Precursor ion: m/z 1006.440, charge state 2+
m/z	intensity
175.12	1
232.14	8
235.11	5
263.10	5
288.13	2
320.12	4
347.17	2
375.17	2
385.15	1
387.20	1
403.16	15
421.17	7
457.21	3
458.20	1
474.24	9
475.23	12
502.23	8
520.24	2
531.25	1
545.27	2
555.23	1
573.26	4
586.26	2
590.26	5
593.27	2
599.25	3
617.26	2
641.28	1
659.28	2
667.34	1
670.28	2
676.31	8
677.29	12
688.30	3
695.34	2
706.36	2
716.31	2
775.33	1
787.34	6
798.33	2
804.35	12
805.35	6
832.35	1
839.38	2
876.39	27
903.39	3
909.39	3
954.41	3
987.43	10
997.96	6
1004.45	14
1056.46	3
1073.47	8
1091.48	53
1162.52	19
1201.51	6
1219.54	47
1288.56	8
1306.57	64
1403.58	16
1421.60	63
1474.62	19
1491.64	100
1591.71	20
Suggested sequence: DFGTVADSGASQAQSDQN[+0.9840]GR
Chance of being right: 0.99
Chemical formula: C79H122N26O36; Theoretical neutral mass: 2010.8515 Da; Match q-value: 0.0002
Ions assigned:
m/z 175.12: y1
m/z 232.14: y2
m/z 235.11: a2
m/z 263.10: b2
m/z 320.12: b3
m/z 347.17: y3
m/z 403.16: b4-H2O
m/z 421.17: b4
m/z 458.20: y4-NH3
m/z 475.23: y4
m/z 502.23: b5-H2O
m/z 520.24: b5
m/z 573.26: b6-H2O
m/z 590.26: y5
m/z 659.28: y6-H2O
m/z 677.29: y6
m/z 688.30: b7-H2O
m/z 775.33: b8-H2O
m/z 787.34: y7-H2O
m/z 805.35: y7
m/z 832.35: b9-H2O
m/z 876.39: y8
m/z 903.39: b10-H2O
m/z 987.43: y9-NH3
m/z 1004.45: y9
m/z 1073.47: y10-H2O
m/z 1091.48: y10
m/z 1162.52: y11
m/z 1201.51: y12-H2O
m/z 1219.54: y12
m/z 1288.56: y13-H2O
m/z 1306.57: y13
m/z 1403.58: y14-H2O
m/z 1421.60: y14
m/z 1474.62: y15-H2O
m/z 1591.71: y16

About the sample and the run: The study's record names Homo sapiens and Toxoplasma gondii RH. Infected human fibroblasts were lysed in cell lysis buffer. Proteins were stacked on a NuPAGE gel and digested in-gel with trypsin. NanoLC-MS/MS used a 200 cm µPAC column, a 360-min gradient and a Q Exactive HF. Sample conditions: strain: RH AP2XII-1 mAID / AP2XI-2 mAID; material: infected human foreskin fibroblast cells; genotype: AP2XII-1 and AP2XI-2 conditional double knockdown (auxin-inducible degron); treatment: indole-3-acetic acid (AP2 depletion); time: 48 h; medium: DMEM with 10% fetal bovine serum. Proteins were digested with trypsin. MS used: Q Exactive HF.